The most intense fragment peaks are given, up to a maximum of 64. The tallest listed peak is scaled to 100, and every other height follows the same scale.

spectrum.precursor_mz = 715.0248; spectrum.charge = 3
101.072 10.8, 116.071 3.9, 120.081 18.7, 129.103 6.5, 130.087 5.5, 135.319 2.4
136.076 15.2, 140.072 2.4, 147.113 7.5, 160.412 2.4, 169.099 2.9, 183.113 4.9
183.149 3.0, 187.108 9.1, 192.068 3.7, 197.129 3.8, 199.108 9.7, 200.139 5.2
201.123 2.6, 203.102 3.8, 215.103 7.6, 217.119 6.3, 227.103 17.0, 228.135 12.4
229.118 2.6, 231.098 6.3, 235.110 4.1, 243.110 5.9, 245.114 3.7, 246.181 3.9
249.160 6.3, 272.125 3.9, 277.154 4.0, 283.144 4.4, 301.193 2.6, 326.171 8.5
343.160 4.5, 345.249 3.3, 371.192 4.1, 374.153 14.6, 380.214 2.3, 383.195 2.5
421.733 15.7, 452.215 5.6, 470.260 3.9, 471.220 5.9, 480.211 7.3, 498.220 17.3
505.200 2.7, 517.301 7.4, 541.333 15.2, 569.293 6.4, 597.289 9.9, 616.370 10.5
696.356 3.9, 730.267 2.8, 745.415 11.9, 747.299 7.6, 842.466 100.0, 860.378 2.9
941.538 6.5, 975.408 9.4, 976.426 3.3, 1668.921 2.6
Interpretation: TE(me)EMNQIDVQVPEVGDVVK
Conf.: 60%
Competing matches: TEE(me)MNQIDVQVPEVGDVVK [25%]
Too few site-determining ions to place the modification firmly.
Protein match: Small ribosomal subunit protein bS1 homolog (ypfD, P38494) | Taxon: Bacillus subtilis
Fragment annotation, taking the likeliest candidate: {"842.466": "y8", "498.220": "internal PEVGD", "227.103": "b2-H2O", "421.733": "y8(2+)", "374.153": "b3", "228.135": "internal VQ", "745.415": "y7", "101.072": "imm Q", "616.370": "y6", "597.289": "internal PEVGDV", "975.408": "b8", "187.108": "internal DV-CO", "326.171": "internal VPE", "747.299": "b6", "215.103": "internal DV", "147.113": "y1", "517.301": "y5", "941.538": "y9", "129.103": "y1-H2O", "217.119": "a2", "471.220": "internal NQID", "243.110": "internal NQ", "130.087": "y1-NH3", "200.139": "internal VQ-CO", "343.160": "internal DVQ", "371.192": "internal VGDV", "272.125": "internal VGD", "246.181": "y2", "197.129": "internal VP", "245.114": "b2", "345.249": "y3", "860.378": "b7", "730.267": "b6-NH3", "505.200": "b4", "229.118": "internal ID", "201.123": "internal ID-CO", "383.195": "internal PEVG"}

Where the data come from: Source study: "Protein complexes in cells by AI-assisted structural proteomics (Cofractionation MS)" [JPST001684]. Organism(s): Bacillus subtilis subsp. subtilis str. 168. Sample details: strain: 168. Proteins were digested with trypsin. The data come from Q Exactive.